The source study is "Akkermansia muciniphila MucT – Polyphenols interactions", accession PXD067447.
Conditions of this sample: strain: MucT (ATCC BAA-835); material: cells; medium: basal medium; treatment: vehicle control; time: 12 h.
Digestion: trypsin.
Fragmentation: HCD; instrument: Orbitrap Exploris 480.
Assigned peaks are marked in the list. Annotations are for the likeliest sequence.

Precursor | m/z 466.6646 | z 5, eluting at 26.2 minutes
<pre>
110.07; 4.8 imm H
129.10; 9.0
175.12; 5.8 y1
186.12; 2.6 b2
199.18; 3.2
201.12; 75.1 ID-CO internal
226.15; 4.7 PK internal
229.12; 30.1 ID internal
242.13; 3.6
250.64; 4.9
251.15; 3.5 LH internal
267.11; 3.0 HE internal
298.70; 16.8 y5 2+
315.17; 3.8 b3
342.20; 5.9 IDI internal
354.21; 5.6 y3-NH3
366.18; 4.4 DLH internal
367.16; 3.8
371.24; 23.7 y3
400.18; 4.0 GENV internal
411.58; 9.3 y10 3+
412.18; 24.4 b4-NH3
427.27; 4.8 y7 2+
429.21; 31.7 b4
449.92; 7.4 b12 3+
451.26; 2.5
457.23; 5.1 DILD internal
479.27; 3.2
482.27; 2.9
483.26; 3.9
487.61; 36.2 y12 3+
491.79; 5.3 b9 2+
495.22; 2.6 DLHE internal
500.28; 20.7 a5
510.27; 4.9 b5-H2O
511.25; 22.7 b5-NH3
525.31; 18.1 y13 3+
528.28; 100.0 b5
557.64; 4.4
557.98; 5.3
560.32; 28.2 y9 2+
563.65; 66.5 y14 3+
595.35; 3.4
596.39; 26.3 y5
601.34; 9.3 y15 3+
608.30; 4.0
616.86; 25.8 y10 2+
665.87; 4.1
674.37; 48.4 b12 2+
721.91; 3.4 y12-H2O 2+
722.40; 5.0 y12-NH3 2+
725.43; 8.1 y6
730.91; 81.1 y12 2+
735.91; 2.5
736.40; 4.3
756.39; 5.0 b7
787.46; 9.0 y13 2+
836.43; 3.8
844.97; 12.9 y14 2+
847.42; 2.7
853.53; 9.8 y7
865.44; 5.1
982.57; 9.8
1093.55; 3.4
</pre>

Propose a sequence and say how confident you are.
KGENVIDILDLHEKEPKPVR
Estimated confidence: secure, 99%

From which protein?
Beta-galactosidase (Amuc_0771, B2UQ71), residues 603 to 622.

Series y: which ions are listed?
y1, y3, y5, y6, y7, y9, y10, y12, y13, y14 and y15.